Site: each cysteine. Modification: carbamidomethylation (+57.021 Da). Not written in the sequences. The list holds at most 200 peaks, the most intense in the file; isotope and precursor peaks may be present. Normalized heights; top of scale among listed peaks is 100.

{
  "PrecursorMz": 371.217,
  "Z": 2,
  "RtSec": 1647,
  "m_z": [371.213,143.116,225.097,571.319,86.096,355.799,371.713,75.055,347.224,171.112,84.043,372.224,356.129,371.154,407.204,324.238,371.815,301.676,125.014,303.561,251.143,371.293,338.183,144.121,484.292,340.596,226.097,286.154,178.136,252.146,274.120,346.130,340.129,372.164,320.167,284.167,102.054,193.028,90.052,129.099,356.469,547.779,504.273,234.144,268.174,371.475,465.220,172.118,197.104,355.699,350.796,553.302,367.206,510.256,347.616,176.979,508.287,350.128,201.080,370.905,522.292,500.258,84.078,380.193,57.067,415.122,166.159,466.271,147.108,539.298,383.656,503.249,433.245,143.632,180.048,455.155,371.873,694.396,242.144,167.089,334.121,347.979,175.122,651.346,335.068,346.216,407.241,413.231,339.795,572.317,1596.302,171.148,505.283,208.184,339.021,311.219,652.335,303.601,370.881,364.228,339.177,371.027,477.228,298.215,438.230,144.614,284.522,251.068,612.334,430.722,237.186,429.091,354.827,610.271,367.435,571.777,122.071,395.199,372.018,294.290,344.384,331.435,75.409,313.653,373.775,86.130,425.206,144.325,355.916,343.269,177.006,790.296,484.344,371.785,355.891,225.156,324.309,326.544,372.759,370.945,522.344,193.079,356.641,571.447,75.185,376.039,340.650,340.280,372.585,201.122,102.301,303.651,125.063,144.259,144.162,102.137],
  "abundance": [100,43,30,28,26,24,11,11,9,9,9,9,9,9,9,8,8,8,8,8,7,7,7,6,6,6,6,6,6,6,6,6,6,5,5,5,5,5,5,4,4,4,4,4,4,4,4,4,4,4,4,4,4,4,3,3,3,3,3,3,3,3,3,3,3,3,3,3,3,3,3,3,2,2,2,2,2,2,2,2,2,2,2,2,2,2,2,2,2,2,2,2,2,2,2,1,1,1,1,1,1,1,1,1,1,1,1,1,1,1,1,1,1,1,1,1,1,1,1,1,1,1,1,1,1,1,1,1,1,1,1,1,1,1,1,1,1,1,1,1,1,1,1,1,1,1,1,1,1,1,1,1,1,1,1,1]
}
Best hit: GISHLSK (confidence 35%)
Peak identities:
- 86.096: immonium L/I
- 143.116: a2
- 144.121: a2 M+1
- 171.112: b2
- 234.144: y2
- 338.183: int(ISH)
- 367.206: a4
- 371.213: prec++
- 371.713: prec++ M+1
- 395.199: b4
- 484.292: y4
- 508.287: b5
- 553.302: y5-H2O
- 571.319: y5

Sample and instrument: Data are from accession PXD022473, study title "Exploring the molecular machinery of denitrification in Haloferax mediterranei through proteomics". The sample derives from Haloferax mediterranei ATCC 33500. Digestion protease: trypsin. Fragmentation type: CID.